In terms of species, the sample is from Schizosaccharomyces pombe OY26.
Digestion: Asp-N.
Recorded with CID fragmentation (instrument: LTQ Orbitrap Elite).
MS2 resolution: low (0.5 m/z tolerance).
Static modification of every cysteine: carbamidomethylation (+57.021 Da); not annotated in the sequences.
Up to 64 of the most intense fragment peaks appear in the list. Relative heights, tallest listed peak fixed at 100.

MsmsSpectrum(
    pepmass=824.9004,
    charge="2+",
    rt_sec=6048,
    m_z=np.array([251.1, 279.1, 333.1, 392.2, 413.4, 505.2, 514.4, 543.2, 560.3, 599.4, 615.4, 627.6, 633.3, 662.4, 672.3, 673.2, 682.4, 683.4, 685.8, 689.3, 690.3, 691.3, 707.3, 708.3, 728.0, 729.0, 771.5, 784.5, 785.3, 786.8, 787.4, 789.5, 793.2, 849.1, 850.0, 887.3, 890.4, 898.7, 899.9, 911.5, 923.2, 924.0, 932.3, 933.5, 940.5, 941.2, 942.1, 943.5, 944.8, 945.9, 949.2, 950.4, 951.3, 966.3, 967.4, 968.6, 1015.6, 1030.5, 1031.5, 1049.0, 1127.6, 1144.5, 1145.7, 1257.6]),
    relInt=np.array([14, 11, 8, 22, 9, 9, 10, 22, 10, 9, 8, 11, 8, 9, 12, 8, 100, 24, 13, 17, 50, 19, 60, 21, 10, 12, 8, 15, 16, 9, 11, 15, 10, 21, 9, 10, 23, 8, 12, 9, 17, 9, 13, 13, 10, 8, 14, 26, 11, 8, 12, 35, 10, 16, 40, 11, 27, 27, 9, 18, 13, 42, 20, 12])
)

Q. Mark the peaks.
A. y7 at 682.4; y11 at 1144.5; b8 at 967.4; b8-NH3 at 950.4; y10 at 1030.5; y9 at 943.5; y7 isotope at 683.4; b3 at 392.2; y11 isotope at 1145.7; b6-NH3 at 689.3; a2 at 251.1; y13 2+ at 685.8; y12 at 1257.6; b2 at 279.1; b8-NH3 isotope at 951.3; y5 at 514.4; y10 isotope at 1031.5; b4 at 505.2

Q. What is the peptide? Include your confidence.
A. DYLLNSNFPATSIHG - 99%

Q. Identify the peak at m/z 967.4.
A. Ion: b8. m/z: 967.4. Corresponds to the first 8 residues (DYLLNSNF), charge 1+.

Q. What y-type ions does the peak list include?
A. y5, y7, y9, y10, y11, y12 and y13.

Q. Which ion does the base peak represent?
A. That's y7 at m/z 682.4, in other words the last 7 residues (PATSIHG), charge 1+.

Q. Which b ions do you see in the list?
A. b2, b3, b4 and b8.